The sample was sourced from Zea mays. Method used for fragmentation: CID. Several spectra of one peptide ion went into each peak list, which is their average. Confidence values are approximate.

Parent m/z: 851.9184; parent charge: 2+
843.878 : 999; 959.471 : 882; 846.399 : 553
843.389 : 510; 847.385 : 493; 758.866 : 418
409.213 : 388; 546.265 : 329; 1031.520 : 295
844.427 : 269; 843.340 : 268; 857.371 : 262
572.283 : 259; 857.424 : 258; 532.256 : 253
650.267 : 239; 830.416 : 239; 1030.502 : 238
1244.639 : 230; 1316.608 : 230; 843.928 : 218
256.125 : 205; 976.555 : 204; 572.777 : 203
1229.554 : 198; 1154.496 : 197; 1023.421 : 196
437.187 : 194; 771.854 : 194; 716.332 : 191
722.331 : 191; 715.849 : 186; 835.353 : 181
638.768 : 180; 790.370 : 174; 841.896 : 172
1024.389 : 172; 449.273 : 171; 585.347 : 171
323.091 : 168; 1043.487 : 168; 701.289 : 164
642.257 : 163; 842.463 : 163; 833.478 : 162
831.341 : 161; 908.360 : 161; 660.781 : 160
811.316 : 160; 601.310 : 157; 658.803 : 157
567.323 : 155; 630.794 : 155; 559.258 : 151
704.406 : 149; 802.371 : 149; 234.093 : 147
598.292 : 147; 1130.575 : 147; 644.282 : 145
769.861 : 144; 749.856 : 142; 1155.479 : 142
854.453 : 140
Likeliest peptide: VSSIGDNALGGWHAYR
Probability: 99%
Not ruled out: nothing close
Mods: none
Bonds covered: 9 of 15
Fragment annotation:
m/z 409.213: y3 +AYR
m/z 546.265: y4 +H
m/z 846.399: y7 +GGW
m/z 959.471: y8 +L
m/z 1030.502: y9 +A
m/z 572.777: y10 2+ +N
m/z 1316.608: y12 +GD
m/z 658.803: y12 2+
m/z 758.866: y14 2+ +SI
m/z 802.371: y15 2+ +S
m/z 559.258: b6
m/z 857.424: b9 +NAL
m/z 749.856: y14-H2O 2+
m/z 256.125: b3-H2O
m/z 843.389: p-NH3 2+
m/z 843.878: p-NH3 2+ 13C
m/z 1031.520: y9 13C